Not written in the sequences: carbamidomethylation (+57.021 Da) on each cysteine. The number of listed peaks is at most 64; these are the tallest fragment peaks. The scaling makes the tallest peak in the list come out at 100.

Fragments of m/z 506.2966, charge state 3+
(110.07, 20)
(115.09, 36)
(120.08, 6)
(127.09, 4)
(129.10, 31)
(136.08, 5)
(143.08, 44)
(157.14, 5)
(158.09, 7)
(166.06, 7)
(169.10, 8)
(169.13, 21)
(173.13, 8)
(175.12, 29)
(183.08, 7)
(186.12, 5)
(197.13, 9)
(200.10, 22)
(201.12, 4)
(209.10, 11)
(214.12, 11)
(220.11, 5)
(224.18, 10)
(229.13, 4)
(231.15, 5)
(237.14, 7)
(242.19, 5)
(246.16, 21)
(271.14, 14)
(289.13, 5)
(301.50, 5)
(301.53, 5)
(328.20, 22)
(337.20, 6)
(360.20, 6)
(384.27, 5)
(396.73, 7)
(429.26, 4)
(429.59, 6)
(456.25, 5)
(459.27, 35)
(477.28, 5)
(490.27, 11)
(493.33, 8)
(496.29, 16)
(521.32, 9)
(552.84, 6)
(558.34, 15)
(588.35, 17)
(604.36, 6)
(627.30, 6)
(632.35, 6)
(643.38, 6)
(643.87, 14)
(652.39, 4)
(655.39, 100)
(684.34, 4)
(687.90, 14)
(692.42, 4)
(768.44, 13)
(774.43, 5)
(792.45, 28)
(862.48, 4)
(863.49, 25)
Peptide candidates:
#1 AAAQALKAHPVVNAR (firm, 99%)
Elemental formula: C66H113N23O18; Precursor mass error: +3.0 ppm; Explained intensity: 71%; Cleavages seen: 13 of 14; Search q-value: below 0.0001; Taxon: Streptomyces peucetius; Observed mass: 1515.868 Da; Stretches of unproven order: none
Assignments:
- y1, 175.12
- y2, 246.16
- y3, 360.20
- y4, 459.27
- y5, 558.34
- y6, 655.39
- y6++, 328.20
- y7, 792.45
- y7++, 396.73
- y8, 863.49
- y9++, 496.29
- y10++, 552.84
- y11++, 588.35
- y13++, 687.90
- b2, 143.08
- b3, 214.12
- y1-NH3, 158.09
- y2-NH3, 229.13
- y12-NH3++, 643.87
- a2, 115.09
- a3, 186.12
- internal-PV-CO, 169.13
- internal-PV, 197.13
- internal-AQ, 200.10
- internal-AH, 209.10
- internal-LK, 242.19
- internal-AAQ, 271.14
- internal-KAH, 337.20
- Imm-H, 110.07

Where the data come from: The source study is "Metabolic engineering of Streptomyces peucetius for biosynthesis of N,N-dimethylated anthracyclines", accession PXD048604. Biological source: Streptomyces peucetius subsp. caesius. The protease used was trypsin. Measured on Q Exactive HF (HCD).